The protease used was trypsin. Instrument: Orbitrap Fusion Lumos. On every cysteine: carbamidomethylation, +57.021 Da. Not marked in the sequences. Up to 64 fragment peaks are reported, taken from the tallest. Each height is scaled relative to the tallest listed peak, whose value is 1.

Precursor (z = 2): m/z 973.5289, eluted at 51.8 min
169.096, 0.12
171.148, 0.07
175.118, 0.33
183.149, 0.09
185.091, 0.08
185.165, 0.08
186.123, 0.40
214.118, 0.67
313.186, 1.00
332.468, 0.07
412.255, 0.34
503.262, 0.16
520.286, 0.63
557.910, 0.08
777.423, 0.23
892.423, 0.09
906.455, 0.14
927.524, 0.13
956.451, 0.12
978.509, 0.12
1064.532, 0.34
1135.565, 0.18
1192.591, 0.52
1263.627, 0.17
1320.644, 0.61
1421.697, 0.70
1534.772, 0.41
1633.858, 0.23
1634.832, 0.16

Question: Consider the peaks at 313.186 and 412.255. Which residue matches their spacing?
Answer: gap=99.069; residue=valine (V); residue mass=99.068

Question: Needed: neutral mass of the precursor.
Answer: (m/z − 1.00728) × 2 = 1945.043 Da.

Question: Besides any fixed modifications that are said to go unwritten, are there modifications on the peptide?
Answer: Modifications to report: none.

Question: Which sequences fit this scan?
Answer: NVVVLTGAGASAESGIPTFR, probability 0.90

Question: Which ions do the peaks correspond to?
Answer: y1 175.118 | a2 186.123 | b2 214.118 | b3 313.186 | b4 412.255 | y4-NH3 503.262 | y4 520.286 | y7 777.423 | y8 906.455 | y10 1064.532 | y11 1135.565 | y12 1192.591 | y13 1263.627 | y14 1320.644 | y15 1421.697 | y16 1534.772 | y17 1633.858

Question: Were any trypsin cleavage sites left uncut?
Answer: No, none.